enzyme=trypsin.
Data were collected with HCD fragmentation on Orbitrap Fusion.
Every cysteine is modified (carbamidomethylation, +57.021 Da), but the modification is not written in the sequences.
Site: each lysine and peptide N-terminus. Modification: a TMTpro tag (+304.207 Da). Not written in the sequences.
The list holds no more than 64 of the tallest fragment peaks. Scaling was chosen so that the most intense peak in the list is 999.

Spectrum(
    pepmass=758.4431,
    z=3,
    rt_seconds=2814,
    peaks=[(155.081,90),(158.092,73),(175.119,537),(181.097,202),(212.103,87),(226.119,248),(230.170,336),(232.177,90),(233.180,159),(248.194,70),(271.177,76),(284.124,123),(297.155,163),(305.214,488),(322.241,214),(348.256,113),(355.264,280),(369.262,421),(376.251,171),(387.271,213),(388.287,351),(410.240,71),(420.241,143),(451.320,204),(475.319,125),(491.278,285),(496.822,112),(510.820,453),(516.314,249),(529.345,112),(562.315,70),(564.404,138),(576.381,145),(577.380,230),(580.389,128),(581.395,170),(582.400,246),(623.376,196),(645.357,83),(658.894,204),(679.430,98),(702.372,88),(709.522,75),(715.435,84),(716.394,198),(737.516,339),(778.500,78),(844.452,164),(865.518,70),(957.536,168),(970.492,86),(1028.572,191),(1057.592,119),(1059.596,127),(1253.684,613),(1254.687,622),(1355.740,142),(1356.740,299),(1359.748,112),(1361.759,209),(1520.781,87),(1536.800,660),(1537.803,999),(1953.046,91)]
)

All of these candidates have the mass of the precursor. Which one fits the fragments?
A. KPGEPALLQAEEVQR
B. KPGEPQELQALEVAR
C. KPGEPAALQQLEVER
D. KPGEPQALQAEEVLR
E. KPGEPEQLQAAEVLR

(D)
How many b and y ions match? 6 for A, 8 for B, 7 for C, 16 for D and 8 for E.

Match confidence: near certain, 99%
Interpreted peaks: 1537.803: y14 isotope; 1536.800: y14; 1254.687: y11 isotope; 1253.684: y11; 175.119: y1; 305.214: tag ion; 510.820: b4++; 369.262: b1++; 737.516: b1; 516.314: y4; 387.271: y3; 658.894: b7++; 716.394: y6; 623.376: b6++; 1028.572: y9; 957.536: y8; 844.452: y7; 297.155: int PQA; 284.124: int PGE; 715.435: b8++; 645.357: y5; 271.177: y2-NH3; 709.522: a1; 158.092: y1-NH3; 410.240: int PQAL